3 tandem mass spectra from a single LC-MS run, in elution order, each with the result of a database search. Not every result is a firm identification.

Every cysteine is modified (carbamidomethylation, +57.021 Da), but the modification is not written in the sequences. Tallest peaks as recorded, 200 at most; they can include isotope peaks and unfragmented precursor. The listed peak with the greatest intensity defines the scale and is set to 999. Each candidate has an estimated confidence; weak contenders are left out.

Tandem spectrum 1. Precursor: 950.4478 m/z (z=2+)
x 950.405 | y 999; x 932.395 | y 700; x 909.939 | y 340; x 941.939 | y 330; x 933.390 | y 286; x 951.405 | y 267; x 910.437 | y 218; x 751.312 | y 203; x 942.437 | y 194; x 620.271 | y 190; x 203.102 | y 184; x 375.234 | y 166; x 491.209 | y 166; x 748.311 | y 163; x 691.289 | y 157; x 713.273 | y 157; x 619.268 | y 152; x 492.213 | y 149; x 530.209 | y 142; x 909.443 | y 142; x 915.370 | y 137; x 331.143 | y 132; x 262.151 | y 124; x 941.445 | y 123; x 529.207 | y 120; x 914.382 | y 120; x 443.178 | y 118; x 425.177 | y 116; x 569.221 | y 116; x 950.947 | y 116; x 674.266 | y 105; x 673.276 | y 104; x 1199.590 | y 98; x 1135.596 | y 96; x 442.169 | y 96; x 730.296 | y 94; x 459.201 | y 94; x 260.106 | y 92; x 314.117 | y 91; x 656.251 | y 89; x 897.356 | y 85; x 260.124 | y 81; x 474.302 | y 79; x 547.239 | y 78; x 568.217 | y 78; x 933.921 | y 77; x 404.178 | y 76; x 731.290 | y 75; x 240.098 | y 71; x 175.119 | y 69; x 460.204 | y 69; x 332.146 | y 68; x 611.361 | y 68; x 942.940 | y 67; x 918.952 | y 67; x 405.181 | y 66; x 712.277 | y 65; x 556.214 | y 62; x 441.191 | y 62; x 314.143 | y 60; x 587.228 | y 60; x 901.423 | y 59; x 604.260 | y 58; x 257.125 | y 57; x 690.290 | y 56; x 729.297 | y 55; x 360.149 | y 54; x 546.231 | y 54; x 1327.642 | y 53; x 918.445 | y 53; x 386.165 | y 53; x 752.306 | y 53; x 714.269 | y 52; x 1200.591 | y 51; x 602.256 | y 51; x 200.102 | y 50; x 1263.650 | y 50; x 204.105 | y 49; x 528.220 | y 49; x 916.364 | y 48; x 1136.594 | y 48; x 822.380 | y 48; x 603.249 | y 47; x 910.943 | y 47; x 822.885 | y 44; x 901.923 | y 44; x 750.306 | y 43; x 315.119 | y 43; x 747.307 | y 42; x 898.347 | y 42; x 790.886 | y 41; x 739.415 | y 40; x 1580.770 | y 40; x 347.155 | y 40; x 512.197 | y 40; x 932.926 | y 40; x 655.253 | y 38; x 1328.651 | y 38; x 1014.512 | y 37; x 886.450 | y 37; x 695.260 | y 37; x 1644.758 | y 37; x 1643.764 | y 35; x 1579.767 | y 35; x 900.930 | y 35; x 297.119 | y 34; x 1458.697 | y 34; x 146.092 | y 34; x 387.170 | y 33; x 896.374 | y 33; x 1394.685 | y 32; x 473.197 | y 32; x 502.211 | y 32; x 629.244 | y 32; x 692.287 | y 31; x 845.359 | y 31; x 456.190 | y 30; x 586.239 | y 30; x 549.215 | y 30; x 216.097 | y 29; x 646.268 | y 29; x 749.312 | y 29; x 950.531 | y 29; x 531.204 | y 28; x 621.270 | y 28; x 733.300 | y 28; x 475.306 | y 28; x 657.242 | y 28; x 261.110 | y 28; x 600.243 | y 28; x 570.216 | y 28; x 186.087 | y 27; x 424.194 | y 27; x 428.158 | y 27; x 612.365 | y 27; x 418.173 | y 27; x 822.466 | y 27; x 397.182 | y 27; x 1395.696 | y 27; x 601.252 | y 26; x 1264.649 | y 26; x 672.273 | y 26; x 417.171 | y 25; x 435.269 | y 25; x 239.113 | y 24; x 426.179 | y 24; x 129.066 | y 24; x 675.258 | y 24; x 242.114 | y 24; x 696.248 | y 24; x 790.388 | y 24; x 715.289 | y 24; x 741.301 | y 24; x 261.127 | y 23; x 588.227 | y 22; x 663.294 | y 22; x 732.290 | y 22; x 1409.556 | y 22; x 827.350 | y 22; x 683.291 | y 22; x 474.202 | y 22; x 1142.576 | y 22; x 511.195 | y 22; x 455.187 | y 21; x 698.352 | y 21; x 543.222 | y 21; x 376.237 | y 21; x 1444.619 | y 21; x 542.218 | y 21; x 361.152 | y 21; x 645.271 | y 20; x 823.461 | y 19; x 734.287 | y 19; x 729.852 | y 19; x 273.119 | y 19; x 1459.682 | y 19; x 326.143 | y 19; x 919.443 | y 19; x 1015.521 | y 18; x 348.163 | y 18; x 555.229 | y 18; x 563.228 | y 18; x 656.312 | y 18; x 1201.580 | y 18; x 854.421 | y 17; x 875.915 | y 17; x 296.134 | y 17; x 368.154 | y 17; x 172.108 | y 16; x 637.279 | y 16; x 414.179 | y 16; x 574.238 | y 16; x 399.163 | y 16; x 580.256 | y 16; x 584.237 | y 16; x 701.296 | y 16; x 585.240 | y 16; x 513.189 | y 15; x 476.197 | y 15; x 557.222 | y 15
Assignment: QQGQMQGQQM[+15.9949]QHVISR, 0.99
Explained intensity: 23%
Peaks accounted for: 175.12 = y1 | 239.11 = b2-H2O | 240.10 = b2-NH3 | 257.13 = b2 | 262.15 = y2 | 296.13 = b3-H2O | 297.12 = b3-NH3 | 314.14 = b3 | 375.23 = y3 | 376.24 = y3 13C | 424.19 = b4-H2O | 425.18 = b4-NH3 | 426.18 = b4-NH3 13C | 474.30 = y4 | 475.31 = y4 13C | 555.23 = b5-H2O | 556.21 = b5-NH3 | 557.22 = b5-NH3 13C | 611.36 = y5 | 612.37 = y5 13C | 683.29 = b6-H2O | 701.30 = b6 | 729.85 = y12 2+ | 739.42 = y6 | 741.30 = b7-NH3 | 790.39 = y14-CH4SO 2+ | 790.89 = y14-CH4SO 2+ 13C | 822.38 = y14 2+ | 822.89 = y14 2+ 13C | 886.45 = y7 | 918.45 = precursor-CH4SO 2+ | 918.95 = precursor-CH4SO 2+ 13C | 941.45 = precursor-H2O 2+ | 941.94 = precursor-NH3 2+ | 942.44 = precursor-NH3 2+ 13C | 942.94 = precursor-NH3 2+ 13C2 | 1014.51 = y8 | 1015.52 = y8 13C | 1135.60 = y10-CH4SO | 1136.59 = y10-CH4SO 13C | 1142.58 = y9 | 1199.59 = y10 | 1200.59 = y10 13C | 1263.65 = y11-CH4SO | 1264.65 = y11-CH4SO 13C | 1327.64 = y11 | 1328.65 = y11 13C | 1394.69 = y12-CH4SO | 1395.70 = y12-CH4SO 13C | 1409.56 = b12-NH3 | 1458.70 = y12 | 1579.77 = y14-CH4SO | 1580.77 = y14-CH4SO 13C | 1643.76 = y14 | 1644.76 = y14 13C

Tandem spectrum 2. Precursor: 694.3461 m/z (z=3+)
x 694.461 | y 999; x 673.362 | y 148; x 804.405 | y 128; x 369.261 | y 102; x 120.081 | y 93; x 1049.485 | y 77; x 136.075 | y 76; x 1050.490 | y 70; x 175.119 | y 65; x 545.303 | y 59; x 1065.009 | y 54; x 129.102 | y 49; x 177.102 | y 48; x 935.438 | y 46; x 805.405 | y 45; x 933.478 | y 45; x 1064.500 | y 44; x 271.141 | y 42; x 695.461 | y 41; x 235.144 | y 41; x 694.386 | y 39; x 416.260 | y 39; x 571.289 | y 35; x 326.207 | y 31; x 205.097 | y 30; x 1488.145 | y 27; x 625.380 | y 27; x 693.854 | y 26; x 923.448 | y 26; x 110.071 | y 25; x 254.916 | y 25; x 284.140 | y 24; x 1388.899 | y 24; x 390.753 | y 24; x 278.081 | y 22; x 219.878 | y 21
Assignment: GFLKQPDFVNMMQEIQR, 0.99
Explained intensity: 33%
Peaks accounted for: 120.08 = F immonium | 175.12 = y1 | 177.10 = a2 | 205.10 = b2 | 416.26 = y3 | 545.30 = y4 | 673.36 = y5 | 804.41 = y6 | 805.41 = y6 13C | 933.48 = b8 | 935.44 = y7 | 1049.49 = y8 | 1050.49 = y8 13C

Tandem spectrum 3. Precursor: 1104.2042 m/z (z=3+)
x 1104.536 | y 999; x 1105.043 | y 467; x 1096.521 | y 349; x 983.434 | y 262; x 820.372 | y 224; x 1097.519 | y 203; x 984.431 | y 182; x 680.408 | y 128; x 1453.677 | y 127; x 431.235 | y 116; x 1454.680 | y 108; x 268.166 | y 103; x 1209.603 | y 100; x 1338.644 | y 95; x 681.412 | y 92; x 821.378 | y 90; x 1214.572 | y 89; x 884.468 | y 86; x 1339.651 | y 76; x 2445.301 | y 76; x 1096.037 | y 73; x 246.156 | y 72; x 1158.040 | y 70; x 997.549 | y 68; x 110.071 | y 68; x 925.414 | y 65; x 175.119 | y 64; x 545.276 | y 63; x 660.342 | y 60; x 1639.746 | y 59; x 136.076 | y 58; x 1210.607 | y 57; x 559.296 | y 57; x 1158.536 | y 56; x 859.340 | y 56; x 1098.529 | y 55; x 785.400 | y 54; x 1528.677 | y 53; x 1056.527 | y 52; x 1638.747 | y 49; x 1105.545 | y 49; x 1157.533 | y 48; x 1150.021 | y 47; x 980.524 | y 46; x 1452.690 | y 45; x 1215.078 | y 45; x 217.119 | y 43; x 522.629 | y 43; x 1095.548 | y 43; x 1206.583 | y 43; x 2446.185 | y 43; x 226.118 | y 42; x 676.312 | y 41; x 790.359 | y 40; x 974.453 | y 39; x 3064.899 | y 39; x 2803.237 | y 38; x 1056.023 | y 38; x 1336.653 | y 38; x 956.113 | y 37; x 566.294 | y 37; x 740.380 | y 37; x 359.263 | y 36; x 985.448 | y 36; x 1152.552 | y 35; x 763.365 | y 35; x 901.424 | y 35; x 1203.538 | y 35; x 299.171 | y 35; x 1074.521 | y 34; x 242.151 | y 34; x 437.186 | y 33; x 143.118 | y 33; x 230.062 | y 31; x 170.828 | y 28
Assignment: unassigned

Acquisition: Conditions of this sample: organism: Brassica napus; material: rapeseed protein isolate; extract: alkaline extraction, acid precipitation, soluble at pH 7.2, ultrafiltration 3 kDa. The protease here was trypsin. Which instrument and fragmentation? Orbitrap Exploris 480 and HCD.